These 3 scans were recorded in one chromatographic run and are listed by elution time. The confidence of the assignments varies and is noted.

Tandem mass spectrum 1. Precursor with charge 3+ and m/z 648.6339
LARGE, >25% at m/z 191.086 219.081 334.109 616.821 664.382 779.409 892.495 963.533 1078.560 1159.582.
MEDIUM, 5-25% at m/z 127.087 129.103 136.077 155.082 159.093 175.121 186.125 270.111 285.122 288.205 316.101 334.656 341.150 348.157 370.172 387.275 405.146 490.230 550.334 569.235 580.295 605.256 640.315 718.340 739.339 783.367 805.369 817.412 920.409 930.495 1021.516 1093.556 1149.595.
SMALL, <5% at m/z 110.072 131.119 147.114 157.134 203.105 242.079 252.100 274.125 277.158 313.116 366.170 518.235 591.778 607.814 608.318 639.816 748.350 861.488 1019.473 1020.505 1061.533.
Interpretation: HM[Oxidation]FHVAWVDPE[Carbamidomethyl]DPYK
Conf.: 0.15
Runners-up: HM[Oxidation]FHVAWVDPED[Carbamidomethyl]PYK (0.10); HM[Oxidation]FHVAWVD[Carbamidomethyl]PEDPYK (0.05)
Too few site-determining ions to place the modification firmly.
Peaks accounted for, taking the likeliest candidate: 110.07 (immonium H), 129.10 (y1-H2O), 136.08 (immonium Y), 147.11 (y1), 159.09 (immonium W), 285.12 (b4²⁺), 334.66 (b5²⁺), 370.17 (b6²⁺), 569.24 (b4), 739.34 (b6), 748.35 (y12-NH3²⁺), 805.37 (y6), 920.41 (y7), 1019.47 (y8)

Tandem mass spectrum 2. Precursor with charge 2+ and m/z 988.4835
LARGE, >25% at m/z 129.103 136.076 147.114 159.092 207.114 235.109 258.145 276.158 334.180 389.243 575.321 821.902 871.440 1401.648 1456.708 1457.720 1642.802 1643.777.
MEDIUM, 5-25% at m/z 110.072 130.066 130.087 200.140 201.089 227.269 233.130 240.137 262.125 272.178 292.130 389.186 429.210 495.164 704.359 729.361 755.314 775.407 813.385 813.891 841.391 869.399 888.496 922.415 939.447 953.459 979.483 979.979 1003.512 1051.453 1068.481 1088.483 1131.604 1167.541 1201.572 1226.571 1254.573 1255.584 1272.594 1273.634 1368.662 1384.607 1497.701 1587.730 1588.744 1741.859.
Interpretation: AYVWD[Dehydrated]NNKDLAEWLEK
Conf.: 0.85
Modified residues: dehydration on D5; Monoisotopic mass: 1974.9476 Da; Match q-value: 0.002
Peaks accounted for: 129.10 (y1-H2O), 130.09 (y1-NH3), 136.08 (immonium Y), 147.11 (y1), 159.09 (immonium W), 201.09 (internal AE), 207.11 (a2), 235.11 (b2), 258.15 (y2-H2O), 276.16 (y2), 334.18 (b3), 389.24 (y3), 575.32 (y4), 704.36 (y5), 775.41 (y6), 813.39 (y13-NH3²⁺), 813.89 (y13-NH3²⁺ 13C), 821.90 (y13²⁺), 871.44 (y14²⁺), 888.50 (y7), 979.48 (p-H2O²⁺), 979.98 (p-NH3²⁺), 1003.51 (y8), 1088.48 (b9), 1131.60 (y9), 1201.57 (b10), 1255.58 (b11-NH3), 1272.59 (b11), 1384.61 (b12-NH3), 1401.65 (b12), 1456.71 (y12), 1457.72 (y12 13C), 1587.73 (b13), 1588.74 (b13 13C), 1642.80 (y13), 1741.86 (y14)

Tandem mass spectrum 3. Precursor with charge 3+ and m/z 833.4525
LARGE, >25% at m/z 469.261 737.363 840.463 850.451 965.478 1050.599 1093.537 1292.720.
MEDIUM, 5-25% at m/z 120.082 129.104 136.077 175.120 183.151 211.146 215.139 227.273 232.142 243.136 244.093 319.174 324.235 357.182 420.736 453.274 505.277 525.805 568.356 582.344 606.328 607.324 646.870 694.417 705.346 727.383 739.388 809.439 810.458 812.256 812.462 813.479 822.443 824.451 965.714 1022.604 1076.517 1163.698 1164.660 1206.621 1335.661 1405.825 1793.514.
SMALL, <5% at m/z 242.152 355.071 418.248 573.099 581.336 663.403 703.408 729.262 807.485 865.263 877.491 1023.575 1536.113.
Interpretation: TLRD[Carbamidomethyl]PSLPLLELQDIMTSVSGR
Conf.: 0.55
Runners-up: [Carbamidomethyl]-TLRDPSLPLLELQDIMTSVSGR (0.15)
Too few site-determining ions to place the modification firmly.
Peaks accounted for, taking the likeliest candidate: 175.12 (y1), 183.15 (internal LP-CO), 211.15 (internal LP), 215.14 (b2), 232.14 (y2), 242.15 (internal LQ), 243.14 (internal LE), 244.09 (internal QD), 319.17 (y3), 357.18 (internal LQD), 418.25 (y4), 420.74 (b7²⁺), 453.27 (internal PLLE), 469.26 (b8²⁺), 505.28 (y5), 525.81 (b9²⁺), 582.34 (b10²⁺), 606.33 (y6), 646.87 (b11²⁺), 694.42 (internal PLLELQ), 703.41 (b12²⁺), 727.38 (b6), 737.36 (y7), 812.46 (a7), 822.44 (b7-H2O), 840.46 (b7), 850.45 (y8), 877.49 (y16-H2O²⁺), 965.48 (y9), 1022.60 (a9), 1050.60 (b9), 1076.52 (y10-NH3), 1093.54 (y10), 1163.70 (b10), 1206.62 (y11), 1292.72 (b11), 1335.66 (y12), 1405.83 (b12)

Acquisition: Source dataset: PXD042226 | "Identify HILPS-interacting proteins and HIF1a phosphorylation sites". The sample under study is from Homo sapiens. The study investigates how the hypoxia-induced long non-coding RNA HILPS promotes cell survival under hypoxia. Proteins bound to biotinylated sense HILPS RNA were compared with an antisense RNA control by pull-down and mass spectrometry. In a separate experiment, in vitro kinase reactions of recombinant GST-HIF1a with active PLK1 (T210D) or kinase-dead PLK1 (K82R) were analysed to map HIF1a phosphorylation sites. The sample: material: RNA pull-down eluate; treatment: bait: biotinylated antisense HILPS RNA (control). Protease used: trypsin. The mass spectrometer used was Q Exactive, with HCD as the fragmentation method.